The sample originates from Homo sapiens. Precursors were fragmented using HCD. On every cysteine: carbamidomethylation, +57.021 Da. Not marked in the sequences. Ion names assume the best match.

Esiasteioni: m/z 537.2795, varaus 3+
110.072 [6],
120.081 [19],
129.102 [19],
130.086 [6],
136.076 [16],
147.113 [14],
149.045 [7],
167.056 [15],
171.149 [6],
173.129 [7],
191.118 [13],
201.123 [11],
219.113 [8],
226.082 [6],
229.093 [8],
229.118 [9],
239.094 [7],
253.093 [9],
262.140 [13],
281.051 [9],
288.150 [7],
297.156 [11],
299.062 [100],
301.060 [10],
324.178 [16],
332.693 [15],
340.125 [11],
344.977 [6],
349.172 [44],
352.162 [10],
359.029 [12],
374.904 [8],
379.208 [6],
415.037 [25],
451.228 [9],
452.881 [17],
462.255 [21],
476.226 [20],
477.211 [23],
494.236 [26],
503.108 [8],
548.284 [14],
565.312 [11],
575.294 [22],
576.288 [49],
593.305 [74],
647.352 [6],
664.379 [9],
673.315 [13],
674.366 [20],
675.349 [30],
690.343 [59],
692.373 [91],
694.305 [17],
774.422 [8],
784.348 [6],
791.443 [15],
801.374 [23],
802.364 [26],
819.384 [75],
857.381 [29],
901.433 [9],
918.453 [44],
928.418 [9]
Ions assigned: y1 +K at 147.11, y2 +D at 262.14, y3 +S at 349.17, y4 +L at 462.26, y6 +NN at 690.34, y7 +E at 819.38, y8 +V at 918.45, b3 +QLH at 379.21, b4 +D at 494.24, b5 +V at 593.31, b5 2+ at 297.16, b6 +V at 692.37, b7 +V at 791.44, y1-H2O at 129.10, y1-NH3 at 130.09, y6-NH3 at 673.32, y7-H2O at 801.37, y7-NH3 at 802.36, y8-NH3 at 901.43, b4-H2O at 476.23, b4-NH3 at 477.21, b5-H2O at 575.29, b5-H2O 2+ at 288.15, b6-H2O at 674.37, b6-NH3 at 675.35, b7-NH3 at 774.42, a5 at 565.31, a6 at 664.38, int LS-CO at 173.13, int LS at 201.12, int NN at 229.09, int VE at 229.12, int HD at 253.09, int HDV at 352.16, int HDVV at 451.23, imm. H at 110.07
First choice: QLHDVVVENNLSDK (0.99)
Calculated monoisotopic mass: 1608.8107 Da; Precursor mass error: +3.7 ppm; Explained intensity: 64%; Source protein: Replication factor C subunit 4 (RFC4, P35249); Organism: Homo sapiens; Observed mass: 1608.817 Da; Order taken from the database: Q1-H3